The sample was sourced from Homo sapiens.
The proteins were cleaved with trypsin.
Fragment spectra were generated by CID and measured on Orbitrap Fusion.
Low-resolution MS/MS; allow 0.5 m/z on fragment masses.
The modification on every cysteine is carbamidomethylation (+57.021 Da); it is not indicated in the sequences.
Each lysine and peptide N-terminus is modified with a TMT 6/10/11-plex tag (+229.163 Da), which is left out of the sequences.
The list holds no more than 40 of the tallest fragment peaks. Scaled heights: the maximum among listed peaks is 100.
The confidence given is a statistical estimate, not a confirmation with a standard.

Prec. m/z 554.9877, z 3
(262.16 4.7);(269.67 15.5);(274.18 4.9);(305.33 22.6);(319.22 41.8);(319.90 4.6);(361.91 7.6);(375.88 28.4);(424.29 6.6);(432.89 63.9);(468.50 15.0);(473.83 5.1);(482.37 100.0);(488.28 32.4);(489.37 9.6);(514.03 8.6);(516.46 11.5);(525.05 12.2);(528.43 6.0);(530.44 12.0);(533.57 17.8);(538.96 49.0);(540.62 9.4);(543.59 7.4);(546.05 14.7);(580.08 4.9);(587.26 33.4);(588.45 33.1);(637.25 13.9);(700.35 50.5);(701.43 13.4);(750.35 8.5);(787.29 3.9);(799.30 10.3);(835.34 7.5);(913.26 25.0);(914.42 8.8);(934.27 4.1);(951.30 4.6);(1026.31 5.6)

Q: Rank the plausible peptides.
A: GHNVINVIVPESR
ID confidence: 99%

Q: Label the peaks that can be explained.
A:
- y2, 262.16
- b3^2+, 269.67
- b4^2+, 319.22
- b5^2+, 375.88
- b6^2+, 432.89
- b7^2+, 482.37
- y4, 488.28
- y4 isotope, 489.37
- y9^2+, 514.03
- b8^2+, 538.96
- y5, 587.26
- b4, 637.25
- y6, 700.35
- b5, 750.35
- y7, 799.30
- y8, 913.26
- y8 isotope, 914.42